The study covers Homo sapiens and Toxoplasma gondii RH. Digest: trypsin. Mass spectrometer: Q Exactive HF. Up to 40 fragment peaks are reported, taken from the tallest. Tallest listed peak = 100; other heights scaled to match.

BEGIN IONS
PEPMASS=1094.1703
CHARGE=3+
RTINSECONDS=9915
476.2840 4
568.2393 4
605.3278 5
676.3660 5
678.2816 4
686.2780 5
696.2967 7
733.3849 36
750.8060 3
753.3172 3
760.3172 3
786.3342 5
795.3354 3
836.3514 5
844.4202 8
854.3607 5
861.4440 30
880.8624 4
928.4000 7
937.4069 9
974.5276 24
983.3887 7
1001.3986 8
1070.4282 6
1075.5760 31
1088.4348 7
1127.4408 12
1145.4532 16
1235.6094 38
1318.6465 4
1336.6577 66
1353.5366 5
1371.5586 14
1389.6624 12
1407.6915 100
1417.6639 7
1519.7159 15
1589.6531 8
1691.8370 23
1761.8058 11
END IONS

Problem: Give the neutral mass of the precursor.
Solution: Applying (m/z − 1.00728) × 3 yields 3279.489 Da.

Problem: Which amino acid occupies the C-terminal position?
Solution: It is arginine (R).

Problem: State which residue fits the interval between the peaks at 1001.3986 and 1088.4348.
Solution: Measured gap 87.0362 versus residue mass 87.0320: a match to serine (S).

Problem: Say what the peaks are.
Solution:
476.2840 → y4
605.3278 → y5
676.3660 → y6
733.3849 → y7
861.4440 → y8
974.5276 → y9
1075.5760 → y10
1235.6094 → y11
1336.6577 → y12
1407.6915 → y13
1691.8370 → y16
568.2393 → b5
696.2967 → b6
753.3172 → b7
854.3607 → b8
1001.3986 → b9
1088.4348 → b10
1145.4532 → b11
1371.5586 → b13
686.2780 → b13++
1589.6531 → b15
795.3354 → b15++
880.8624 → b17++
937.4069 → b18++
844.4202 → y8-NH3
1318.6465 → y12-H2O
678.2816 → b6-H2O
836.3514 → b8-H2O
983.3887 → b9-H2O
1070.4282 → b10-H2O
1127.4408 → b11-H2O
1353.5366 → b13-H2O
750.8060 → b14-H2O++
786.3342 → b15-H2O++
928.4000 → b18-H2O++

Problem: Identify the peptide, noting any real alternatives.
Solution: EETHAQGTM(ox)SGPEFAGNIATC(cam)TLQGAETVTR (99%)

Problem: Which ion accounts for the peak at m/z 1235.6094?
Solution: The m/z 1235.6094 peak is y11, meaning the last 11 residues (CTLQGAETVTR), charge 1+.

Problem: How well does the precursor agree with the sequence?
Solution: The error is +3.6 ppm relative to the theoretical m/z of 1094.1663.